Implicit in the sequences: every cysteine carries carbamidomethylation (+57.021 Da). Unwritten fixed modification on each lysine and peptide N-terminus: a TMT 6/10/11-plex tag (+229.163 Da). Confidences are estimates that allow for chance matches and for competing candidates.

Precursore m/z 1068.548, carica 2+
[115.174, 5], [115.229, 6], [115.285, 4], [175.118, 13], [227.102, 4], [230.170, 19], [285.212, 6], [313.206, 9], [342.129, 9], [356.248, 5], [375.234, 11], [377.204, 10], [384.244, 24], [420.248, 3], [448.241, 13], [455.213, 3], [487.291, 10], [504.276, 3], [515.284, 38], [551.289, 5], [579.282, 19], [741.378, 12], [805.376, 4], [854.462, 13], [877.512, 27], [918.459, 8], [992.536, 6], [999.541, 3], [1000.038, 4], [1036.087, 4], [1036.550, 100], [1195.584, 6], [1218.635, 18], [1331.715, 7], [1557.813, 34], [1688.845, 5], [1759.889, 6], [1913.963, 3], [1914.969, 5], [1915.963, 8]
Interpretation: M[Oxidation]AMPELPEDLFLESIR (near certain, 99%)
PTMs: oxidation on M1
Molecular formula: C92[13C]4H155N20[15N]O29S2
Monoisotopic mass: 2135.0846 Da
Share of listed intensity explained: 84%
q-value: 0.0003
Observed mass: 2135.081 Da
Ions assigned:
| m/z | ion |
|---|---|
| 175.118 | y1 +R |
| 375.234 | y3 +SI |
| 504.276 | y4 +E |
| 877.512 | y7 +LFL |
| 992.536 | y8 +D |
| 1218.635 | y10 +PE |
| 1331.715 | y11 +L |
| 1557.813 | y13 +PE |
| 1688.845 | y14 +M |
| 1759.889 | y15 +A |
| 377.204 | b1 +M[Oxidation] |
| 448.241 | b2 +A |
| 579.282 | b3 +M |
| 805.376 | b5 +PE |
| 918.459 | b6 +L |
| 384.244 | b2-CH4SO |
| 515.284 | b3-CH4SO |
| 741.378 | b5-CH4SO |
| 854.462 | b6-CH4SO |
| 1195.584 | b9-CH4SO |
| 420.248 | a2 |
| 551.289 | a3 |
| 1036.550 | parent-CH4SO++ |
| 342.129 | internal PED |
| 455.213 | internal LPED |
| 230.170 | cleaved tag |

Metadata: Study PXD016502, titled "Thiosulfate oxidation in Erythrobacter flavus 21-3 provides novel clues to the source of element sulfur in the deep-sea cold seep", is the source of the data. Species: Qipengyuania flava. Sample details: strain: 21-3; genome: CP032228; material: cells; genotype: wild type; medium: 2216E marine broth in artificial seawater. enzyme=trypsin. Instrument: Q Exactive Plus (fragmentation by HCD).